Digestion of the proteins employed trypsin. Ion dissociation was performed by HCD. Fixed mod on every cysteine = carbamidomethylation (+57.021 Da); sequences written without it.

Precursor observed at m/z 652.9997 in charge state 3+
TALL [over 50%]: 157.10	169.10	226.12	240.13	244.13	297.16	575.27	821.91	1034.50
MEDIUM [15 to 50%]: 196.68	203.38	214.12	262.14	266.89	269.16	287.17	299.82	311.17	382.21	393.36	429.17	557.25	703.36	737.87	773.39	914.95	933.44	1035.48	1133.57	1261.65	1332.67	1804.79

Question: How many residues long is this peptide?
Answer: 20 residues.

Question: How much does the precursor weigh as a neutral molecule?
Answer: That works out to 1955.977 Da: (m/z − 1.00728) × 3.

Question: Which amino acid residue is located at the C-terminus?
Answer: Lysine (K).

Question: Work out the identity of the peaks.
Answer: 262.14: y2 +DK; 575.27: y5 +PSE; 703.36: y6 +K; 933.44: y8 +TE; 1034.50: y9 +T; 1133.57: y10 +V; 1261.65: y11 +Q; 1332.67: y12 +A; 737.87: y14^2 +AA; 773.39: y15^2 +A; 821.91: y16^2 +P; 157.10: b2 +VG; 244.13: b3 +S; 557.25: y5-H2O; 226.12: b3-H2O; 297.16: b4-H2O; 169.10: int(AP); 214.12: int(AAA); 240.13: int(APA); 311.17: int(APAA); 382.21: int(PAAAA)

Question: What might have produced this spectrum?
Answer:
  VGSAPAAAAQVTTEKPSEDK (0.99)

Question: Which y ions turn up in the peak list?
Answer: y2, y5, y6, y8, y9, y10, y11, y12, y14, y15 and y16.

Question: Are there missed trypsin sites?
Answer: No, none.

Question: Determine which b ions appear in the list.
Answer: b2 and b3.

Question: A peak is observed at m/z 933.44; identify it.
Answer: The peak at m/z 933.44 belongs to y8, i.e. the last 8 residues (TEKPSEDK), charge 1+.